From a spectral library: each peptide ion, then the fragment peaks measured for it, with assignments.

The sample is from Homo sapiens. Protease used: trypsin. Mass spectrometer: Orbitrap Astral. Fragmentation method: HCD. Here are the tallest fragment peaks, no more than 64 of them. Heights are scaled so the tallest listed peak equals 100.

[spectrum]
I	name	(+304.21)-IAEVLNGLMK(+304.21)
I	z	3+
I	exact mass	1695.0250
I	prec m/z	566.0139
m/z|Int.|label
110.072|20.9|
138.053|11.1|
146.165|11.0|
158.091|10.9|
172.072|13.4|
183.112|16.4|
185.169|12.3|
230.169|28.8|
242.227|12.4|
278.682|12.4|
294.192|13.8|
305.218|16.9|
322.238|12.5|
334.215|14.0|
335.145|10.3|
352.202|11.3|
390.300|14.4|a1
399.237|15.3|
418.300|20.2|b1
438.269|10.9|
441.018|16.3|
451.322|71.4|y1
453.324|16.2|
492.797|14.0|
501.799|35.1|
506.278|14.0|
522.353|13.6|
548.373|11.5|
560.009|35.5|precursor-H2O+++
582.358|74.2|y2
590.849|33.4|
618.380|24.1|b3
640.666|46.5|
654.422|11.0|
655.408|15.1|
661.931|35.0|
663.348|68.0|
670.700|28.6|
671.027|48.2|
682.374|39.1|
688.413|14.2|
717.444|49.8|b4
718.438|21.6|
755.405|10.3|
759.811|81.1|
759.954|13.8|
770.621|100.0|
812.487|28.3|
821.828|50.9|
831.454|17.8|
847.466|19.8|
848.994|21.4|
852.939|33.0|
888.630|59.1|
926.581|15.4|b6-H2O
961.559|24.4|
1001.588|11.4|b7
1036.660|35.6|
1036.952|70.4|
1101.633|17.3|
1109.492|11.6|
1134.641|11.8|
1523.657|10.8|
1746.940|10.4|
Probability: 98%

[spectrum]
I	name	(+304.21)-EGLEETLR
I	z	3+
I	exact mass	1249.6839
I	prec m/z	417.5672
m/z|Int.|label
110.071|4.2|
116.071|3.8|
148.061|4.6|
158.091|8.6|y1-NH3
171.111|8.7|int. GL
173.149|5.2|
175.120|17.4|y1
199.074|5.2|
199.109|2.8|
211.658|8.1|
213.087|6.8|int. ET-H2O
223.071|3.7|
225.097|3.9|
230.169|5.1|
231.098|5.1|int. ET
239.180|3.1|
256.093|4.4|
259.091|4.6|int. EE
271.176|8.5|y2-NH3
288.203|25.2|y2
297.190|4.3|
304.228|3.0|
306.160|8.5|
328.134|2.9|
336.228|3.6|
343.128|3.7|
389.250|29.3|y3
409.207|7.9|
410.235|7.8|
434.255|43.0|b1
465.627|10.5|
472.265|2.9|
491.276|100.0|b2
500.286|5.3|y4-H2O
513.270|3.2|
518.290|56.6|y4
521.069|10.6|
521.310|5.3|
548.329|9.1|
554.335|12.2|
556.318|5.4|
558.357|3.9|
563.306|19.0|
582.854|4.7|
603.866|9.5|
604.367|21.7|b3
618.331|8.5|
628.801|4.8|
629.329|15.9|y5-H2O
637.309|8.2|
639.405|8.3|
640.468|33.3|
647.335|39.6|y5
654.166|14.2|
679.377|2.8|
690.411|6.3|
702.135|17.6|
705.411|3.6|a4
717.585|16.6|
718.480|7.3|
733.407|12.0|b4
862.460|2.7|b5
1089.183|15.0|
1101.508|11.8|
Probability: 99%

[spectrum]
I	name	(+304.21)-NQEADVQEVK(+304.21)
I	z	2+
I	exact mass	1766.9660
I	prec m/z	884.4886
m/z|Int.|label
115.086|10.3|
185.114|16.0|
192.132|10.4|
230.169|17.2|
233.184|28.3|
258.108|38.9|
289.185|10.2|
294.189|10.4|
305.213|37.6|tag ion
343.171|15.6|
388.286|14.4|
395.231|12.3|
395.277|11.7|
419.254|11.6|b1
436.291|19.3|
451.318|88.4|y1
452.331|13.0|
455.227|11.4|
478.757|12.6|
505.294|10.9|
547.313|33.9|b2
550.385|16.2|y2
579.237|14.9|
585.276|12.9|
591.822|14.2|
618.350|11.1|
648.365|21.6|a3
674.384|10.3|
676.359|21.9|b3
679.432|12.0|y3
702.303|18.7|
745.712|13.6|
763.395|20.6|
807.492|25.3|y4
853.405|26.0|
854.497|11.6|
862.436|100.0|b5
863.401|17.7|
867.425|10.7|
869.476|20.6|
876.387|12.5|
906.560|29.8|y5
933.501|26.0|
961.482|17.9|b6
978.514|22.1|
1001.494|11.3|
1004.570|11.0|y6-NH3
1023.506|11.0|
1077.636|12.1|
1089.540|15.5|b7
1092.620|15.5|y7
1132.652|11.2|
1165.557|16.4|
1166.728|10.8|
1183.588|10.9|
1289.677|11.7|
1317.653|24.8|b9
1446.749|13.7|
1457.742|10.3|
1463.593|17.2|
1463.769|13.3|
1589.805|10.3|
1591.826|11.0|
1607.830|31.1|
Probability: 99%